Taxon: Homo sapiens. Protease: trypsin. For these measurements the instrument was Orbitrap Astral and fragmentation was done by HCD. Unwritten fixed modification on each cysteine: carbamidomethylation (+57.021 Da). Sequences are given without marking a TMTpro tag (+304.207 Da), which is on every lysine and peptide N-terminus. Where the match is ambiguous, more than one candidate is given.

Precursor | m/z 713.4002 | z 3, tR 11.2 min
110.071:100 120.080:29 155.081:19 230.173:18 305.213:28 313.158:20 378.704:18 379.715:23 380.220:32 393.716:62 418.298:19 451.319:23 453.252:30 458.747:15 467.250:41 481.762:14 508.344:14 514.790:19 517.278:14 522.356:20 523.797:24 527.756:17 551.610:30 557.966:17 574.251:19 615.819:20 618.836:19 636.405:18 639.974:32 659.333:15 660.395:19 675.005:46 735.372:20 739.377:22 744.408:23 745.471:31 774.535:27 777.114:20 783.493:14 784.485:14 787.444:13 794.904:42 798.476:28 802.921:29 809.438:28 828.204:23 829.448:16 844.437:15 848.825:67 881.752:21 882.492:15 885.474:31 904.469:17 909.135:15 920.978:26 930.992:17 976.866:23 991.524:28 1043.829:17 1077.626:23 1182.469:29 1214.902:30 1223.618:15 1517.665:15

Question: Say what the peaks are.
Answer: y1+ (451.319), y2+ (522.356), y3+ (636.405), b4++ (393.716), b5++ (467.250), b6++ (523.797), b12++ (844.437), b6-H2O++ (514.790), imm H (110.071), imm F (120.080), whole tag (305.213)

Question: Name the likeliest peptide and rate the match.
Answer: ALCHFIVDELNAK (0.95)